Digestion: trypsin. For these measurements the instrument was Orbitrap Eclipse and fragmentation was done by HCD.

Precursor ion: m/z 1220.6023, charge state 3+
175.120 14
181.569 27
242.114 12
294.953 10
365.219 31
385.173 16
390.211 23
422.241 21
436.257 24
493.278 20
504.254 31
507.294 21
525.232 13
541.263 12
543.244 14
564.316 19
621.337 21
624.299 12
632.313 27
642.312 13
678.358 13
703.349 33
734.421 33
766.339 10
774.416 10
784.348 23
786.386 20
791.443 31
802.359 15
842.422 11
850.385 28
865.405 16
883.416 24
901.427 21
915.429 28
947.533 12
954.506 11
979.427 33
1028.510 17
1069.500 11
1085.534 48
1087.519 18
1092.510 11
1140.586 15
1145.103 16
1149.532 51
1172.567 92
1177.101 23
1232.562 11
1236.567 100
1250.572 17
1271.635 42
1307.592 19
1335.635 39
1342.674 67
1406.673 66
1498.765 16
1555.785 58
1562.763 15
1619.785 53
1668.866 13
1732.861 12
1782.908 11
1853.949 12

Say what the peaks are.
175.120 is y1+; 390.211 is y3+; 504.254 is y4+; 632.313 is y5+; 703.349 is y6+; 850.385 is y7+; 979.427 is y8+; 1092.510 is y9+; 1149.532 is y10+; 1236.567 is y11+; 1335.635 is y12+; 1406.673 is y13+; 1562.763 is y15+; 1619.785 is y16+; 1732.861 is y17+; 1177.101 is y23++; 802.359 is b9+; 901.427 is b10+; 1250.572 is b12+; 1307.592 is b13+; 786.386 is y7-CH4SO+; 915.429 is y8-CH4SO+; 1028.510 is y9-CH4SO+; 1085.534 is y10-CH4SO+; 1172.567 is y11-CH4SO+; 1271.635 is y12-CH4SO+; 1342.674 is y13-CH4SO+; 1498.765 is y15-CH4SO+; 1555.785 is y16-CH4SO+; 1668.866 is y17-CH4SO+; 1782.908 is y18-CH4SO+; 1853.949 is y19-CH4SO+; 1145.103 is y23-CH4SO++; 242.114 is b3-H2O+; 784.348 is b9-H2O+; 883.416 is b10-H2O+; 1069.500 is b11-H2O+; 1232.562 is b12-H2O+; 365.219 is int. PPK(+42.01); 385.173 is int. PSEA; 422.241 is int. GPPK(+42.01); 436.257 is int. PPK(+42.01)A; 507.294 is int. PPK(+42.01)AA; 621.337 is int. PPK(+42.01)AAN

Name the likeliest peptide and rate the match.
  STATGPSEAVWYGPPK(+42.01)AANLGGVAVSGLEM(+15.99)AQNSQR 99%

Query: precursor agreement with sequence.
The error is +4.5 ppm relative to the theoretical m/z of 1220.5968.